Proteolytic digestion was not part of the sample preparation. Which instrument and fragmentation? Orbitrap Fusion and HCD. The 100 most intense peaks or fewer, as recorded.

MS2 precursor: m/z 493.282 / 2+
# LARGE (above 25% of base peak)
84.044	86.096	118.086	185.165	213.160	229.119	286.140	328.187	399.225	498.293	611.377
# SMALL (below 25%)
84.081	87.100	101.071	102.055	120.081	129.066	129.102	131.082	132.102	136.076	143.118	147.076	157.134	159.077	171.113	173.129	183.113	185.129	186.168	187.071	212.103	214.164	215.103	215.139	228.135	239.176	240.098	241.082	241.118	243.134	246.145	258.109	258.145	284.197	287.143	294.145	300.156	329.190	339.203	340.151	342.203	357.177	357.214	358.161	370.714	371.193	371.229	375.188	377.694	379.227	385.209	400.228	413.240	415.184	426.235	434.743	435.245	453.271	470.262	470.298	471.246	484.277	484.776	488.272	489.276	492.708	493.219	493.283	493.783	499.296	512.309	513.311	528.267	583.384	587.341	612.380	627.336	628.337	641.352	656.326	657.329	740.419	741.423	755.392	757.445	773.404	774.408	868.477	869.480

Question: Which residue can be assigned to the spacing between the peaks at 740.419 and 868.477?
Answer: They sit 128.058 apart, and that matches glutamine (Q) (residue mass 128.059).

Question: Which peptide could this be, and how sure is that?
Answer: IVDAVIEQV [0.99]

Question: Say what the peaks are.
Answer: Imm-E-H2O (84.04), Imm-L/I (86.10), Imm-L/I+i (87.10), Imm-Q (101.07), Imm-E (102.06), y1 (118.09), AV-CO internal (143.12), DA-CO internal (159.08), AV internal (171.11), a2 (185.17), a2+i (186.17), DA internal (187.07), b2 (213.16), b2+i (214.16), VD internal (215.10), IE-CO internal (215.14), y2-H2O (228.14), y2-NH3 (229.12), EQ-H2O internal (240.10), IE internal (243.13), y2 (246.15), EQ internal (258.11), AVI internal (284.20), VDA internal (286.14), VDA internal+i (287.14), b3 (328.19), b3+i (329.19), VIE internal (342.20), y3-H2O (357.18), y3-NH3 (358.16), IEQ internal (371.19), a4 (371.23), y3 (375.19), VDAV internal (385.21), b4 (399.23), b4+i (400.23), AVIE internal (413.24), y4-H2O (470.26), a5 (470.30), y4-NH3 (471.25), p-H2O^2 (484.28), p-H2O^2+i (484.78), y4 (488.27), y4+i (489.28), p^2 (493.28), p^2+i (493.78), b5 (498.29), b5+i (499.30), a6 (583.38), y5 (587.34), b6 (611.38), b6+i (612.38), y6-NH3 (641.35), b7 (740.42), b7+i (741.42), y7-H2O (755.39), y7 (773.40), y7+i (774.41), b8 (868.48), b8+i (869.48)

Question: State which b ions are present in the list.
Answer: b2, b3, b4, b5, b6, b7 and b8.